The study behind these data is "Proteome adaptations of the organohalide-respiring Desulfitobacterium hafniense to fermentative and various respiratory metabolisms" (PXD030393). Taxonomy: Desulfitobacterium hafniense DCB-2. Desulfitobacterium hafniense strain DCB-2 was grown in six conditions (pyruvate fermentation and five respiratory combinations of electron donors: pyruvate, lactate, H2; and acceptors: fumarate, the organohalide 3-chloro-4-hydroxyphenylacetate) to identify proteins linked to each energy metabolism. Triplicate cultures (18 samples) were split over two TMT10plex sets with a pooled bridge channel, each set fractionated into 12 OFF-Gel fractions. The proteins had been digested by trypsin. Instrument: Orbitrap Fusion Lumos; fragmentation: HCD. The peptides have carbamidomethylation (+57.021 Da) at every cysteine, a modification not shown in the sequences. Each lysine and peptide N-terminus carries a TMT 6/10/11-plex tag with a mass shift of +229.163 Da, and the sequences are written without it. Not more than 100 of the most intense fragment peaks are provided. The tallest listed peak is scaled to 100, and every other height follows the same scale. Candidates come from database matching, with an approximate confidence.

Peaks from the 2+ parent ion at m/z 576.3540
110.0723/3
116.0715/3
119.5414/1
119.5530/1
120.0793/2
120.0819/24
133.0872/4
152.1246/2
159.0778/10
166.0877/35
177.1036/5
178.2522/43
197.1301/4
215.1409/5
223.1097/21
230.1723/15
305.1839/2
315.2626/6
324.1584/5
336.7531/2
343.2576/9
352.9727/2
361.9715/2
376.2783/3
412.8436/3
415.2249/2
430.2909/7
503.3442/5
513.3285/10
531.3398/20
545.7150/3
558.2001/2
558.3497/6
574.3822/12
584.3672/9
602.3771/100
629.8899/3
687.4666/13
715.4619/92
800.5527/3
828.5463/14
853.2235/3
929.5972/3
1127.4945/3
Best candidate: ISTALITGF [99%]
Elemental formula: C51[13C]4H91N10[15N]O15
Calculated monoisotopic mass: 1150.6801 Da
Precursor error: +11.6 ppm
Explained intensity: 81%
Protein match: Ferrous iron transport protein B (Dhaf_0292, B8G0U1)
Residues: 689-697
Taxon: Desulfitobacterium hafniense
Precursor neutral mass: 1150.693 Da
What each peak is:
120.08  Imm-F
159.08  internal TG
166.09  y1
197.13  internal IT-H2O
215.14  internal IT
223.11  y2
230.17  whole tag
315.26  a1
324.16  y3
343.26  b1
430.29  b2
503.34  a3
513.33  b3-H2O
531.34  b3
574.38  a4
584.37  b4-H2O
602.38  b4
687.47  a5
715.46  b5
800.55  a6
828.55  b6
929.60  b7